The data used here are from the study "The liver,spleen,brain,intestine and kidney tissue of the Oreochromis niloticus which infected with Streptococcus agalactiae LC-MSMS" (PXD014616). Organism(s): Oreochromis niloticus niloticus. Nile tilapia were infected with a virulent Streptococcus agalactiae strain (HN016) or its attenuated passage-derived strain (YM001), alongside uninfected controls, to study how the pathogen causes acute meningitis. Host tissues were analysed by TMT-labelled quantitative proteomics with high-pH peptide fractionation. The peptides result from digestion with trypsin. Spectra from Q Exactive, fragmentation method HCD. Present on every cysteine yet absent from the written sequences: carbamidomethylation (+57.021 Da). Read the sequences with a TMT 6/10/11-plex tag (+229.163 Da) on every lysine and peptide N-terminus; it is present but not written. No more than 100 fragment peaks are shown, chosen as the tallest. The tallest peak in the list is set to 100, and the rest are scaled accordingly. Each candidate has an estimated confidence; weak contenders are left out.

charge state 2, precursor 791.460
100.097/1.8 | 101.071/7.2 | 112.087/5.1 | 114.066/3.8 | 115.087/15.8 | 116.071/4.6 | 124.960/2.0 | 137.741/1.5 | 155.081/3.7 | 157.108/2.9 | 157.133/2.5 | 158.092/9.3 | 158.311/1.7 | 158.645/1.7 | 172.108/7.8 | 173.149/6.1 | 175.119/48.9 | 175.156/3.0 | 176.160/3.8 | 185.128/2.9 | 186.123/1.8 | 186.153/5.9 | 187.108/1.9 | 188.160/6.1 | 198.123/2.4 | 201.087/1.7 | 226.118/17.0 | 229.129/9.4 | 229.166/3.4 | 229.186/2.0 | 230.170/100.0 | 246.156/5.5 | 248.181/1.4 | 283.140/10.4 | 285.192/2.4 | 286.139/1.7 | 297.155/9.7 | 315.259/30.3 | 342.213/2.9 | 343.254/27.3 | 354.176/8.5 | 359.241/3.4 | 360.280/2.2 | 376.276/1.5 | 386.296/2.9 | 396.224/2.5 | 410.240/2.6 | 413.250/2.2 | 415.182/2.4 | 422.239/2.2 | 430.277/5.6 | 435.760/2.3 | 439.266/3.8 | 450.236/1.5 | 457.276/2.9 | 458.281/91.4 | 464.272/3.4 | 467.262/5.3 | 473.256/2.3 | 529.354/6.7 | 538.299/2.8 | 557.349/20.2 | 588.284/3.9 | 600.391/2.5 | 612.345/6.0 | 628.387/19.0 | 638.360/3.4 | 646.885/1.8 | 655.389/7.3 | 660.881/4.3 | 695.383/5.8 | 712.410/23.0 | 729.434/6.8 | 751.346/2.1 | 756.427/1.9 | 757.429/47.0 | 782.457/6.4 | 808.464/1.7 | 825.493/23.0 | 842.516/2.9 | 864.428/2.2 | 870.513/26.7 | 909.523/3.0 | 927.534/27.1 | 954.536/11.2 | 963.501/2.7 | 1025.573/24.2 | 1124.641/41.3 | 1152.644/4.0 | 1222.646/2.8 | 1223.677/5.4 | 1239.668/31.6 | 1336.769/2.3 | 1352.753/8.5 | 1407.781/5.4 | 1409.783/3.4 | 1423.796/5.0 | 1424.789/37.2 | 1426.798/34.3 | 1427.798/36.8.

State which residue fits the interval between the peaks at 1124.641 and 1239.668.
A residue mass of 115.027, that of aspartate (D), matches the observed gap of 115.027.

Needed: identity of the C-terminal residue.
Arginine, written R.

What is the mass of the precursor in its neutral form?
1580.905 Da, found by subtracting 1.00728 from the m/z and multiplying the difference by 2.

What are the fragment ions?
y1 at 175.119 | y2 at 246.156 | y3 at 359.241 | y4 at 430.277 | y6 at 655.389 | y7 at 712.410 | y8 at 825.493 | y8²⁺ at 413.250 | y9 at 954.536 | y10 at 1025.573 | y11 at 1124.641 | y12 at 1239.668 | b1 at 343.254 | b2 at 458.281 | b3 at 557.349 | b4 at 628.387 | b5 at 757.429 | b6 at 870.513 | b7 at 927.534 | b9 at 1152.644 | b10 at 1223.677 | b11 at 1336.769 | y1-H2O at 157.108 | y1-NH3 at 158.092 | y2-NH3 at 229.129 | y3-NH3 at 342.213 | y6-NH3 at 638.360 | y7-NH3 at 695.383 | y8-NH3 at 808.464 | y12-NH3 at 1222.646 | b7-H2O at 909.523 | a1 at 315.259 | a3 at 529.354 | a4 at 600.391 | a5 at 729.434 | a6 at 842.516 | parent-H2O²⁺ at 782.457 | int. GP at 155.081 | int. AL-CO at 157.133 | int. AL at 185.128 | int. PQ-CO at 198.123 | int. AE at 201.087 | int. PQ at 226.118 | int. GPQ at 283.140 | int. DVA at 286.139 | int. PQA at 297.155 | int. GPQA at 354.176 | int. IGPQ at 396.224 | int. PQAL at 410.240 | int. DVAE at 415.182 | immonium Q at 101.071 | immonium R-NH3 at 112.087 | tag ion at 230.170

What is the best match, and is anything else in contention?
  IDVAEIGPQALAR (prob. 99%)

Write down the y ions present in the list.
y1, y2, y3, y4, y6, y7, y8, y9, y10, y11 and y12.